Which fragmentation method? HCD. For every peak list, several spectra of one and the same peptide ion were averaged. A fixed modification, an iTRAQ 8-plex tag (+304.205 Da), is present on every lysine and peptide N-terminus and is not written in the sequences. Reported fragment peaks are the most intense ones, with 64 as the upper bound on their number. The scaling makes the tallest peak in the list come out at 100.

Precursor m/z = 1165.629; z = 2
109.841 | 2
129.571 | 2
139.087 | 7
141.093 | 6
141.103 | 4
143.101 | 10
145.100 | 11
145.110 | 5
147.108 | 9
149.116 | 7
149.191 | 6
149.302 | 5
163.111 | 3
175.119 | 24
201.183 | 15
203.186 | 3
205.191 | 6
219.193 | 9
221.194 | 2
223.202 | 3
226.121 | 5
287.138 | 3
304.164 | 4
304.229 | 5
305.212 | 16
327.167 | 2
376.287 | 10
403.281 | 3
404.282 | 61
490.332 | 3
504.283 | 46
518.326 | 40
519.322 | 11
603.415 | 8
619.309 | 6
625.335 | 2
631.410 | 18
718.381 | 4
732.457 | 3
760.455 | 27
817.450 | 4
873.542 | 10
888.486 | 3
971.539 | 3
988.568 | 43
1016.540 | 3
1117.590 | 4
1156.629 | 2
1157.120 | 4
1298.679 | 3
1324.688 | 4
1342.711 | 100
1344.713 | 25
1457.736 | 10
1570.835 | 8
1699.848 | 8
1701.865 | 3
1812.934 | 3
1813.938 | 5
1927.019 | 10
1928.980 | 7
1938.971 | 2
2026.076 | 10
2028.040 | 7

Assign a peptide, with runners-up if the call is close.
1. VNIEIDPQTQAVVDTVER (near certain)

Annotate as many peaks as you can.
y(12) = 1342.711 | b(1) = 404.282 | y(4) = 504.283 | b(6) = 988.568 | b(2) = 518.326 | b(4) = 760.455 | y(1) = 175.119 | b(3) = 631.410 | tag ion = 305.212 | b(2) isotope = 519.322 | y(17) = 1927.019 | y(13) = 1457.736 | a(1) = 376.287 | b(5) = 873.542 | a(3) = 603.415 | y(14) = 1570.835 | y(15) = 1699.848 | y(5) = 619.309 | y(16) isotope = 1813.938 | int PQ = 226.121 | p-NH3++ = 1157.120 | y(10) = 1117.590 | y(6) = 718.381 | y(7) = 817.450 | y(2) = 304.164 | y(12)-H2O = 1324.688 | y(8) = 888.486 | a(2) = 490.332 | y(16) = 1812.934 | a(4) = 732.457 | b(6)-NH3 = 971.539 | y(2)-NH3 = 287.138 | y(9) = 1016.540 | int PQTQAV = 625.335 | p-H2O++ = 1156.629 | int PQT = 327.167